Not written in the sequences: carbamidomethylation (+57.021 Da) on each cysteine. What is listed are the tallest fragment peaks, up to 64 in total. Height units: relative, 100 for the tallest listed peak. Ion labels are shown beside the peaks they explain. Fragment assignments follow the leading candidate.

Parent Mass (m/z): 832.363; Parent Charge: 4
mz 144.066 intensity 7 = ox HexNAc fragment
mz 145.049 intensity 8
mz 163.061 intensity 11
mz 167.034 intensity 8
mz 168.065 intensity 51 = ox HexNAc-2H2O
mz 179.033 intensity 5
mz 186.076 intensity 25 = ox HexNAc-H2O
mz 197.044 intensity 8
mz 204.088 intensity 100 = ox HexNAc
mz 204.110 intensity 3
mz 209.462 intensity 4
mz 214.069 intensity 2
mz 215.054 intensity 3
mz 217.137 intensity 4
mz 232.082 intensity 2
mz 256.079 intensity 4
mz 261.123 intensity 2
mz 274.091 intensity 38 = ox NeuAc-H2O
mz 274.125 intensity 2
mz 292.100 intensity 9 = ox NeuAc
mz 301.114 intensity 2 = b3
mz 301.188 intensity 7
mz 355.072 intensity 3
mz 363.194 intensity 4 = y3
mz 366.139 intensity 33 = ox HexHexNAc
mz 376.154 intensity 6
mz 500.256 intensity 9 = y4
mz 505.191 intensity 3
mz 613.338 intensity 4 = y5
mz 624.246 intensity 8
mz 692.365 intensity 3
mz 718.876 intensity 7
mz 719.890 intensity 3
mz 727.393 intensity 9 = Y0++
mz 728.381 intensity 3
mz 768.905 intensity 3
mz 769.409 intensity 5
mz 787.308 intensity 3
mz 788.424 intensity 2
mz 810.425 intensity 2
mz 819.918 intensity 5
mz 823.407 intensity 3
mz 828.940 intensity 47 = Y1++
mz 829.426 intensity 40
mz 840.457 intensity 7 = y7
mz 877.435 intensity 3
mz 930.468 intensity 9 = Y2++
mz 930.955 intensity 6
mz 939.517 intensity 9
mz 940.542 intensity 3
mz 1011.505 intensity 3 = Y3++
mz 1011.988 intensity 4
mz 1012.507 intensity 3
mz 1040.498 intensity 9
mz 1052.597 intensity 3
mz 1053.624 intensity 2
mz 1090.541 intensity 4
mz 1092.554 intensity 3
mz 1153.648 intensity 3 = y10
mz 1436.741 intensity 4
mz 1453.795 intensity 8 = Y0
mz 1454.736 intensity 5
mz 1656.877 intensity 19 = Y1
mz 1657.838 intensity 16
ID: GN[Glycan:HexNAc3Hex6NeuAc1]ETIVNLIHSTR, probability 90%
Mods: an N-glycan of composition HexNAc3Hex6NeuAc1 on N2
Molecular formula: C132H220N24O74
Calculated monoisotopic mass: 3325.4190 Da
Explained intensity: 61%
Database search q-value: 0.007
Protein: Carboxypeptidase E (CPE, P16870)
Residues: 138-150
Organism: Homo sapiens
Precursor neutral mass: 3325.423 Da
Residues whose order the peaks leave open: G1-E3, T4-V6, N7-L8, S11-R13

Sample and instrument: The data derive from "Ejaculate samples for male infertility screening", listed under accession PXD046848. The sample material stems from Homo sapiens. Sample details: material: whole ejaculate; clinical group: healthy normozoospermic fertile. Digestion enzyme: trypsin. Data were collected on Q Exactive HF.